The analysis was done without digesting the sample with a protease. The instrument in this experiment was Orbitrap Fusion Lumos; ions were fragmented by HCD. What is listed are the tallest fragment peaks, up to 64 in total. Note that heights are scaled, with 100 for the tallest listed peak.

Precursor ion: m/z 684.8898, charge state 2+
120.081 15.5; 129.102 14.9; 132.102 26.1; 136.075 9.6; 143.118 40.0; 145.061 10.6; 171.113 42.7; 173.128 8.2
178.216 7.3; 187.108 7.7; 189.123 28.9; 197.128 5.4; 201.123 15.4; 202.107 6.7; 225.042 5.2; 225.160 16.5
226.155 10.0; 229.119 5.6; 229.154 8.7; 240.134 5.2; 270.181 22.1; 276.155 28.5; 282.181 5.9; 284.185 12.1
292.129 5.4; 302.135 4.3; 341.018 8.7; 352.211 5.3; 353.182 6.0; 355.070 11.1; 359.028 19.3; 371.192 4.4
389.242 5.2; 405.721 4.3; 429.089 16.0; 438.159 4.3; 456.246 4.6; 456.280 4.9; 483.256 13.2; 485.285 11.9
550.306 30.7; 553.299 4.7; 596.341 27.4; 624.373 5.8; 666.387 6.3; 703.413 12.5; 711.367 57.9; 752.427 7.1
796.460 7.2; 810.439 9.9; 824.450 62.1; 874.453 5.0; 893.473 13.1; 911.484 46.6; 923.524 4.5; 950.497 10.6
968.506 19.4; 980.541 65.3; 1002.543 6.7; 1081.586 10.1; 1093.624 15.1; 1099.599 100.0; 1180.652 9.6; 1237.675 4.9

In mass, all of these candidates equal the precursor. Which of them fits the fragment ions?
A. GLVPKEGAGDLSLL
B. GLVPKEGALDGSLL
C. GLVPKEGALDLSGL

C - GLVPKEGALDLSGL.

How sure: 0.99
Matched peaks:
y(1)	132.102
a(2)	143.118
int SG	145.061
b(2)	171.113
int LS-CO	173.128
y(2)	189.123
int VP	197.128
int LS	201.123
int PK	226.155
int LD	229.119
b(3)	270.181
y(3)	276.155
int EGAL	371.192
y(4)	389.242
int PKEGA	483.256
y(11)²⁺	550.306
int PKEGAL	596.341
b(6)	624.373
b(8)	752.427
y(9)	874.453
b(10)	980.541
y(10)	1002.543
y(11)-H2O	1081.586
b(11)	1093.624
y(11)	1099.599
b(12)	1180.652
b(13)	1237.675